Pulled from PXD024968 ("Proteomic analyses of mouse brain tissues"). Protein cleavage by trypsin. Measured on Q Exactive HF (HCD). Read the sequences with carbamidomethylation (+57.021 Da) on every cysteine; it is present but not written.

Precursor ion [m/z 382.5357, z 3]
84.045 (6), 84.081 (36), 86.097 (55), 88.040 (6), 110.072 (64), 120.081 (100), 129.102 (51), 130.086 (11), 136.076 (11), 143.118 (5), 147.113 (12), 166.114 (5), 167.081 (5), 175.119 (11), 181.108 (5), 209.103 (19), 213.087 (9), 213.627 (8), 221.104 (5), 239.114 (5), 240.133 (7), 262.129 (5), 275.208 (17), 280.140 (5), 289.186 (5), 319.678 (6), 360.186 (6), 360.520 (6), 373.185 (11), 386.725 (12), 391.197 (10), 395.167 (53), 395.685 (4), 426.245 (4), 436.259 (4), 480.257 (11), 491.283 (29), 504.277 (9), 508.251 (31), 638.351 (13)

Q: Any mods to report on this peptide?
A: No, none to report.

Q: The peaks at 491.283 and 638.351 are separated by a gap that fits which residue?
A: Spacing 147.068 -> phenylalanine (F), residue mass 147.068.

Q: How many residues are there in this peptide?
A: It contains 10 residues.

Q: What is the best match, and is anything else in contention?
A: HAADIFSEKK
Reliability: very strong
Close rivals: nothing close

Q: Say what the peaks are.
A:
* 84.045 = immonium E-H2O
* 84.081 = immonium K-NH3
* 86.097 = immonium L/I
* 88.040 = immonium D
* 110.072 = immonium H
* 120.081 = immonium F
* 129.102 = y1-H2O+
* 130.086 = y1-NH3+
* 147.113 = y1+
* 181.108 = a2+
* 209.103 = b2+
* 262.129 = b3-H2O+
* 275.208 = y2+
* 280.140 = b3+
* 319.678 = y5++
* 395.167 = b4+
* 480.257 = a5+
* 491.283 = y4+
* 508.251 = b5+
* 638.351 = y5+

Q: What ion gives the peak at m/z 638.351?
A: Assignment for m/z 638.351: y5+, i.e. the last 5 residues (FSEKK), charge 1+.

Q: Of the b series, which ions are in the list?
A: b2, b3, b4 and b5.

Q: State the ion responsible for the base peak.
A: The signal at m/z 120.081 corresponds to immonium F, namely the immonium ion of phenylalanine.

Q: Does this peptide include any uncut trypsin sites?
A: Number missed: 1, directly after K9.